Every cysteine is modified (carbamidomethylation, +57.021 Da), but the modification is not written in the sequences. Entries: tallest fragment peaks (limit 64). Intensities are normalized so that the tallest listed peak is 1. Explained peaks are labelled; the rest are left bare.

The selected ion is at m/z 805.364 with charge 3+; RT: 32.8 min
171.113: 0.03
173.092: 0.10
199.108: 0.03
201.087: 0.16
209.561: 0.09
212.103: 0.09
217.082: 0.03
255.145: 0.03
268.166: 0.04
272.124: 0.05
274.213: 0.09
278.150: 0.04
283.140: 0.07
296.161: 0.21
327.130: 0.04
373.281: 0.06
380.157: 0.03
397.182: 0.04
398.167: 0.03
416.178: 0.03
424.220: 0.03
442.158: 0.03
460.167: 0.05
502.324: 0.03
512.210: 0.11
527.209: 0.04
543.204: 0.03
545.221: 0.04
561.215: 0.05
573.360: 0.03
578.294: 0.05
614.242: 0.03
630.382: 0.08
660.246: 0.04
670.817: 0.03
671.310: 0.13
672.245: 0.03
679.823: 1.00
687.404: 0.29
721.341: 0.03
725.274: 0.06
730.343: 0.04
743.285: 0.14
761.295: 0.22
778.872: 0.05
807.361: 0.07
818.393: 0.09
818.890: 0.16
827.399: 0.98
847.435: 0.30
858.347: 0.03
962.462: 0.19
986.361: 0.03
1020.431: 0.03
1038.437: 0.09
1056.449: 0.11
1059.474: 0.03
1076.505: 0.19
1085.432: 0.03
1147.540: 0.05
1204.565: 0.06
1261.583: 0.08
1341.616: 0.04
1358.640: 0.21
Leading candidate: no confident match
Precursor neutral mass: 2413.070 Da

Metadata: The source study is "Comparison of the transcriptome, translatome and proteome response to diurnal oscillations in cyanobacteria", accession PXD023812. Species sampled: Synechocystis sp. PCC 6803 substr. GT-I. The proteins underwent trypsin digestion. Recorded with HCD fragmentation (instrument: Q Exactive HF).